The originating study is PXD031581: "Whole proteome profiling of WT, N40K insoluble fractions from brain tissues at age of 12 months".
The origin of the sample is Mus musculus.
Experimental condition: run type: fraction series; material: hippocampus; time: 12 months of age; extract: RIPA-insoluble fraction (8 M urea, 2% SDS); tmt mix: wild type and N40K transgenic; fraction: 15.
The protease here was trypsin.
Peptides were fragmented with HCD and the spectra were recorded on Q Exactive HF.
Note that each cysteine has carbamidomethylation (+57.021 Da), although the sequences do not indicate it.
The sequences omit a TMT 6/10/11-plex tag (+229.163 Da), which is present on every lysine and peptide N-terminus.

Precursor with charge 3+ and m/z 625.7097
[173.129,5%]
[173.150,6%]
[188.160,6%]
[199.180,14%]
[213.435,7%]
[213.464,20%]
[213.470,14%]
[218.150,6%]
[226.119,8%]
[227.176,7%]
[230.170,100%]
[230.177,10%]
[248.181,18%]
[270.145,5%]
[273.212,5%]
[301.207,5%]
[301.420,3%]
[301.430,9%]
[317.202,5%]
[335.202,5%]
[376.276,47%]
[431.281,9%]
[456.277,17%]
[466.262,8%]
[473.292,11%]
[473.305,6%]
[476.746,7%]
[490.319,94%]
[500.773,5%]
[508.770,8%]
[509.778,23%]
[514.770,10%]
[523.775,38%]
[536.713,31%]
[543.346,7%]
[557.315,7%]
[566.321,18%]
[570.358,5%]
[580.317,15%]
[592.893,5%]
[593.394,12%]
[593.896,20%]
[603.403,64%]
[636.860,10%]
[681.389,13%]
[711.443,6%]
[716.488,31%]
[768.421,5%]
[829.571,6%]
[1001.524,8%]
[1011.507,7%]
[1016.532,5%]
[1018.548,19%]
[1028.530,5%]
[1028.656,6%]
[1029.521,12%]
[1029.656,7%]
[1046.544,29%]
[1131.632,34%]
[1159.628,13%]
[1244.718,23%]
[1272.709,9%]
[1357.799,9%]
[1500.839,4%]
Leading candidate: SRPQSSSSILINK - firm, 99%
Modified residues: only the fixed ones; Molecular formula: C75[13C]8H145N21[15N]2O25; Share of listed intensity explained: 66%; Backbone bonds with an ion: 8 of 12; From protein: Pleckstrin homology domain containing, family G (with RhoGef domain) member 1 (Plekhg1, A0A5F8MPP0); Neutral mass: 1874.107 Da; Cleavage: one end was not made by the enzyme
Annotated peaks:
* 376.276 = y1
* 490.319 = y2
* 603.403 = y3
* 716.488 = y4
* 829.571 = y5
* 317.202 = b1
* 473.305 = b2
* 570.358 = b3
* 1046.544 = b8
* 523.775 = b8++
* 1159.628 = b9
* 580.317 = b9++
* 1272.709 = b10
* 636.860 = b10++
* 473.292 = y2-NH3
* 456.277 = b2-NH3
* 681.389 = b4-NH3
* 768.421 = b5-NH3
* 1028.530 = b8-H2O
* 1029.521 = b8-NH3
* 514.770 = b8-H2O++
* 1018.548 = a8
* 1131.632 = a9
* 1244.718 = a10
* 199.180 = IL-CO internal
* 226.119 = PQ internal
* 227.176 = IL internal
* 230.170 = cleaved tag